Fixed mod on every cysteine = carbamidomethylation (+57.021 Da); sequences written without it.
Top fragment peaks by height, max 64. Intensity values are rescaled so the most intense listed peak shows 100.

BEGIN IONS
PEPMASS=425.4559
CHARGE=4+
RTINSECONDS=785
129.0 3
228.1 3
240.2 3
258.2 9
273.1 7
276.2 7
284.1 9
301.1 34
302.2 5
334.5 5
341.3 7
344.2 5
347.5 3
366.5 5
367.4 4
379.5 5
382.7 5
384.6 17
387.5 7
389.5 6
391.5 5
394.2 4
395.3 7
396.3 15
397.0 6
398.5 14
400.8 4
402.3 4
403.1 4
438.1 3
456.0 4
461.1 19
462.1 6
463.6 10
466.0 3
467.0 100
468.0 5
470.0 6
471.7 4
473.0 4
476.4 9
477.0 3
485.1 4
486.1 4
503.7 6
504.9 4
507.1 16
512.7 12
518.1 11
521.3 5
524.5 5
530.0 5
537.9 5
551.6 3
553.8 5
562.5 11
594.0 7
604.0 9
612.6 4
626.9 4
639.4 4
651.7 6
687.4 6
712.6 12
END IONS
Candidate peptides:
* YHPDKNKEPNAEEK (confidence 99%)
PTMs: none; Monoisotopic mass: 1697.8009 Da; Precursor mass error: -3.8 ppm; Backbone bonds with an ion: 5 of 13; Neutral mass: 1697.794 Da
Identified fragments: y2-H2O (258.2), a2 (273.1), y2 (276.2), b2 (301.1), y10 3+ (396.3), y12 3+ (467.0), y4 (476.4), y6 (687.4), b12 2+ (712.6)

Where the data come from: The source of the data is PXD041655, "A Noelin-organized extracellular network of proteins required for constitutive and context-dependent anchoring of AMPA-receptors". Species in the dataset: Mus musculus and Rattus norvegicus. Brain membranes solubilized in ComplexioLyte buffers, immunoprecipitated, run briefly on SDS-PAGE, silver-stained lanes cut into 2-3 sections, in-gel trypsin digestion; nanoLC C18 acetic acid/acetonitrile gradient, Orbitrap Elite positive mode, top-10 CID. The sample: method: Orbitrap Elite, nanoLC-MS/MS, CID top-10, positive; genotype: wild type; treatment: affinity purification with anti-GluA1-4 antibody mix. Protein digestion was performed with trypsin. Fragmentation technique: CID. Low-resolution MS/MS; allow 0.5 m/z on fragment masses.